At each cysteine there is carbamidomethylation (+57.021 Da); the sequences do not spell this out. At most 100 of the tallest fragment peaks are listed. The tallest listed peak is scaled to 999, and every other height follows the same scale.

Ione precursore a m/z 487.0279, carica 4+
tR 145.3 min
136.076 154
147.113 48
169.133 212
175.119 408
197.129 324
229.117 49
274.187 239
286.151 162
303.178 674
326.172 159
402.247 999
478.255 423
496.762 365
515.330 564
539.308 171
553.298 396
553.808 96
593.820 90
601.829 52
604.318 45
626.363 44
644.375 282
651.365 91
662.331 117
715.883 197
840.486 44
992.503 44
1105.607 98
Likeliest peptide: IDQKELQHLPVELVQR 98%
Calculated monoisotopic mass: 1944.0793 Da
Precursor mass error: +1.7 ppm
Matched intensity: 79%
Backbone bonds with an ion: 9 of 15
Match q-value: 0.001
Protein match: Probable chromosome-partitioning protein ParB (parB, P0A151)
Residues: 31-46
Taxon: Pseudomonas putida
Observed mass: 1944.082 Da
Marked peaks: 175.12 y1 | 303.18 y2 | 402.25 y3 | 515.33 y4 | 644.38 y5 | 840.49 y7 | 229.12 b2 | 992.50 b8 | 496.76 b8++ | 1105.61 b9 | 553.30 b9++ | 601.83 b10++ | 651.37 b11++ | 715.88 b12++ | 286.15 y2-NH3 | 626.36 y5-H2O | 169.13 int PV-CO | 197.13 int PV | 326.17 int PVE

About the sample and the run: Taxon: Pseudomonas putida KT2440. Recorded for this sample: strain: PaW85 (KT2440 isogenic); material: whole cells; genotype: truA deletion; medium: M9 glucose + casamino acids; time: mid-log phase. The enzyme used for digestion was trypsin. Spectra from LTQ Orbitrap XL.